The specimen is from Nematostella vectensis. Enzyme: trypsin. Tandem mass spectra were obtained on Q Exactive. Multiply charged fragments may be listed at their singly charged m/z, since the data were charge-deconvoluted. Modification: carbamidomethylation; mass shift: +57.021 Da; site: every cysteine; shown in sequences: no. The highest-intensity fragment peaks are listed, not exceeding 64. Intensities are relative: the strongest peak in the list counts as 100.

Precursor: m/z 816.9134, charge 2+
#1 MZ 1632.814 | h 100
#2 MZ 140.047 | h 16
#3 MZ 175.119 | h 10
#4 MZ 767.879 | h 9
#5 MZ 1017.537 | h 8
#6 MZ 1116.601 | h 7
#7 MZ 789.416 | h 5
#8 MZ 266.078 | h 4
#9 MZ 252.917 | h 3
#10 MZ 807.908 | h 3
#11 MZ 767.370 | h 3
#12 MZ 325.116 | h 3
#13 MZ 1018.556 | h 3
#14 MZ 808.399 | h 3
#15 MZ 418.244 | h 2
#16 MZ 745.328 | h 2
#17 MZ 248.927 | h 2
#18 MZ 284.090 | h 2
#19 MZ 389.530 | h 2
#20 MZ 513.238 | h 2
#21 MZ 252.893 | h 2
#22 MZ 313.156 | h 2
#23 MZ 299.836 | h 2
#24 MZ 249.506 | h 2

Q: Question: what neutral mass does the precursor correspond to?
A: The calculation (m/z − 1.00728) × 2 returns 1631.812 Da.

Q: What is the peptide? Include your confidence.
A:
1) VGGSSEVEVNEKKDR (confident)

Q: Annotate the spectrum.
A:
1632.814 → precursor+
175.119 → y1+
1017.537 → y8+
1116.601 → y9+
789.416 → y6+
807.908 → precursor-H2O++
767.370 → y14++
808.399 → precursor-NH3++
418.244 → y3+
745.328 → b8+

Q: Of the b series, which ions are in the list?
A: b8.

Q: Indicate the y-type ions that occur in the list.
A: y1, y3, y6, y8, y9 and y14.

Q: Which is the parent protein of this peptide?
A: Heat shock protein 60 (NEMVEDRAFT_v1g178049, A7RHS7), residues 416 to 430.